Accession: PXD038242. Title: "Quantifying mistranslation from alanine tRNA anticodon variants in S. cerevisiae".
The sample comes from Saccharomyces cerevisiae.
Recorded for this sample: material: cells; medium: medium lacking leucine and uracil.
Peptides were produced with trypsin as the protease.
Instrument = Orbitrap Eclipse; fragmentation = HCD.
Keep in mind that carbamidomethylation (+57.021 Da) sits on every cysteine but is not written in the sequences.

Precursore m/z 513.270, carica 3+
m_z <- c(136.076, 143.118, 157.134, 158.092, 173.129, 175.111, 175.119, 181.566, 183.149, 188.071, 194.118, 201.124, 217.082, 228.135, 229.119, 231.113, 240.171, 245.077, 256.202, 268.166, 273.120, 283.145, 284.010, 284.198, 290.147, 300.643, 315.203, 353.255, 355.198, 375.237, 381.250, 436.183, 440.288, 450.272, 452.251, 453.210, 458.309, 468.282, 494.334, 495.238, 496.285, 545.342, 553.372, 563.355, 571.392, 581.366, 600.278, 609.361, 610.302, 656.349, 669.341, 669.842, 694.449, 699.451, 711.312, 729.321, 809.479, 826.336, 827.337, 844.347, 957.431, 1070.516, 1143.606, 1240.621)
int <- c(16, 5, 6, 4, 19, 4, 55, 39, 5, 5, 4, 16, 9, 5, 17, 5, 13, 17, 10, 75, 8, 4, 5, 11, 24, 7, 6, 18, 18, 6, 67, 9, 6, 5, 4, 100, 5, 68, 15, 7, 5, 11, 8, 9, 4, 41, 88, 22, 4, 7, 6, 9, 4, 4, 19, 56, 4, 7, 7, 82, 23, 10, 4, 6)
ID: ISPK(+42.01)ILDEFYDR
Confidence: 0.99
Close rivals: -
Molecular formula: C71H108N16O22 | Calculated monoisotopic mass: 1536.7824 Da | Backbone bonds with an ion: 10 of 11 | Order not shown by the fragments: I1-S2
Ions assigned: {"imm(Y)": 136.076, "imm(K(ac))": 143.118, "y1-NH3": 158.092, "a2": 173.129, "y1": 175.119, "b2": 201.124, "internal DE-CO": 217.082, "internal LD": 229.119, "internal PK(+42.01)-CO": 240.171, "internal DE": 245.077, "internal K(+42.01)I-CO": 256.202, "internal PK(+42.01)": 268.166, "y2-NH3": 273.120, "internal K(+42.01)I": 284.198, "y2": 290.147, "y4++": 300.643, "internal SPK(+42.01)": 355.198, "internal PK(+42.01)I": 381.250, "y3-NH3": 436.183, "a4": 440.288, "b4-H2O": 450.272, "y3": 453.210, "b4": 468.282, "internal PK(+42.01)IL": 494.334, "a5": 553.372, "b5-H2O": 563.355, "b5": 581.366, "y4": 600.278, "internal PK(+42.01)ILD": 609.361, "y10++": 669.341, "y10++ 13C": 669.842, "b6": 694.449, "y5-H2O": 711.312, "y5": 729.321, "b7": 809.479, "y6-H2O": 826.336, "y6-H2O 13C": 827.337, "y6": 844.347, "y7": 957.431, "y8": 1070.516, "y9": 1240.621}